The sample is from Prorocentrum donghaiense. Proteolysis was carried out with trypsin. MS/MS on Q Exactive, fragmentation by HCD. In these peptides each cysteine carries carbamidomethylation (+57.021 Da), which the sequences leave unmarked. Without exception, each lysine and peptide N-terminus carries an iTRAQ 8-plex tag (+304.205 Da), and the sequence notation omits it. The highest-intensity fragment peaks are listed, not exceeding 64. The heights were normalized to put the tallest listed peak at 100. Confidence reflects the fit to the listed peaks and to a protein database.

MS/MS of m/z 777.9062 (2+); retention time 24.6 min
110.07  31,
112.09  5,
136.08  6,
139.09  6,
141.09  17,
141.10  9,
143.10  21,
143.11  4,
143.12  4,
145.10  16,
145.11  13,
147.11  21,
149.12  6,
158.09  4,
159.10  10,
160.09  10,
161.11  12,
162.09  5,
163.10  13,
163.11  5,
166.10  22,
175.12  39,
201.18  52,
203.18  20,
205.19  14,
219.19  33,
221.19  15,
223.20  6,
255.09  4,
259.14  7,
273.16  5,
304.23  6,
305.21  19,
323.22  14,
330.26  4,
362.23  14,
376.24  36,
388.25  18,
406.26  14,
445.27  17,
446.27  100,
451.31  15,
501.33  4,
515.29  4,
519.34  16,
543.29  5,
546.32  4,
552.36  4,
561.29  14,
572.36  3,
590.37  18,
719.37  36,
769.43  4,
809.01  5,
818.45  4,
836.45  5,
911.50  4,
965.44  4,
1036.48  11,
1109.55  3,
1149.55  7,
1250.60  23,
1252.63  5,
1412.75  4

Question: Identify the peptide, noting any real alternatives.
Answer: TIAMDGTDGLTR (prob. 0.99)

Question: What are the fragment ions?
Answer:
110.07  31 ?,
112.09  5 imm(R-NH3),
136.08  6 ?,
139.09  6 ?,
141.09  17 ?,
141.10  9 ?,
143.10  21 ?,
143.11  4 ?,
143.12  4 ?,
145.10  16 ?,
145.11  13 ?,
147.11  21 ?,
149.12  6 ?,
158.09  4 y1-NH3,
159.10  10 ?,
160.09  10 ?,
161.11  12 ?,
162.09  5 ?,
163.10  13 ?,
163.11  5 ?,
166.10  22 ?,
175.12  39 y1,
201.18  52 ?,
203.18  20 ?,
205.19  14 ?,
219.19  33 ?,
221.19  15 ?,
223.20  6 ?,
255.09  4 ?,
259.14  7 y2-NH3,
273.16  5 ?,
304.23  6 ?,
305.21  19 ?,
323.22  14 ?,
330.26  4 ?,
362.23  14 ?,
376.24  36 ?,
388.25  18 ?,
406.26  14 b1,
445.27  17 ?,
446.27  100 y4,
451.31  15 ?,
501.33  4 b2-H2O,
515.29  4 ?,
519.34  16 b2,
543.29  5 y5-H2O,
546.32  4 ?,
552.36  4 ?,
561.29  14 y5,
572.36  3 b3-H2O,
590.37  18 b3,
719.37  36 y7,
769.43  4 ?,
809.01  5 ?,
818.45  4 b5-H2O,
836.45  5 b5,
911.50  4 ?,
965.44  4 y9,
1036.48  11 y10,
1109.55  3 b8,
1149.55  7 y11,
1250.60  23 ?,
1252.63  5 ?,
1412.75  4 ?

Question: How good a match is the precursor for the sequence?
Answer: The calculated m/z equals 777.9086; accordingly, the error equals -3.1 ppm.

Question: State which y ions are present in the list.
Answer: y1, y4, y5, y7, y9, y10 and y11.